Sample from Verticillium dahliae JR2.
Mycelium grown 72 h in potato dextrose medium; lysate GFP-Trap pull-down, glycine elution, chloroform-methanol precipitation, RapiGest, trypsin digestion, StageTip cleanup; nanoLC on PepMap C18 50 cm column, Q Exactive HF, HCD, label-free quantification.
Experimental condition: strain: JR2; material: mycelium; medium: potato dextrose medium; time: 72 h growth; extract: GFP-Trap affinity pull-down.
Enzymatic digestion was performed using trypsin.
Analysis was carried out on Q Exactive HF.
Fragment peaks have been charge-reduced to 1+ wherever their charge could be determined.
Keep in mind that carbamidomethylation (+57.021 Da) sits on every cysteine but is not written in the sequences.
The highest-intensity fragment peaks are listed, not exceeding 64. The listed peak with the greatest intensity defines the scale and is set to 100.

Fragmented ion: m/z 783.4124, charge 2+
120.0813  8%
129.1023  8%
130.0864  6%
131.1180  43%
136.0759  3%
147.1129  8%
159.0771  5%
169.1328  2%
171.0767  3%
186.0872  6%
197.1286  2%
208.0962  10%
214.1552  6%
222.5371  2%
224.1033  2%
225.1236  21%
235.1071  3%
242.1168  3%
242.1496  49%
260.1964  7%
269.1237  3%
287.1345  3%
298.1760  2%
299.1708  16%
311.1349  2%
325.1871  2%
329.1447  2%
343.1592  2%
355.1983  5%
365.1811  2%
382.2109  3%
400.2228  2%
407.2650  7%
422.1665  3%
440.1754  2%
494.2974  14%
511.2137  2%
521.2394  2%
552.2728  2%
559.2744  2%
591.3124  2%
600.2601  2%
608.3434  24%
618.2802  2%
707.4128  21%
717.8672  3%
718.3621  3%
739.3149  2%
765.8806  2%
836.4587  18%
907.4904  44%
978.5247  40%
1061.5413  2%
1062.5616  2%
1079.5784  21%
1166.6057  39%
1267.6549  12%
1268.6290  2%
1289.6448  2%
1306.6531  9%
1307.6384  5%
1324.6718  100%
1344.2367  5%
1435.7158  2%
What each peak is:
147.1129 → y1
260.1964 → y2
407.2650 → y3
494.2974 → y4
608.3434 → y5
707.4128 → y6
836.4587 → y7
907.4904 → y8
978.5247 → y9
1079.5784 → y10
1166.6057 → y11
1267.6549 → y12
1324.6718 → y13
242.1496 → b2
299.1708 → b3
400.2228 → b4
129.1023 → y1-H2O
130.0864 → y1-NH3
591.3124 → y5-NH3
1062.5616 → y10-NH3
1307.6384 → y13-NH3
1435.7158 → y14-NH3
717.8672 → y14-H2O^2
718.3621 → y14-NH3^2
225.1236 → b2-NH3
382.2109 → b4-H2O
214.1552 → a2
159.0771 → int. GT
186.0872 → int. QG
235.1071 → int. SF
269.1237 → int. QGT-H2O
287.1345 → int. QGT
343.1592 → int. EVN
120.0813 → imm. F
Leading candidate: LQGTSTAAEVNSFLK (0.99)
Formula: C68H112N18O24
Error: +0.4 ppm
Backbone bonds with an ion: 13 of 14
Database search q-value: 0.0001
Precursor neutral mass: 1564.810 Da
Order not shown by the fragments: L1-Q2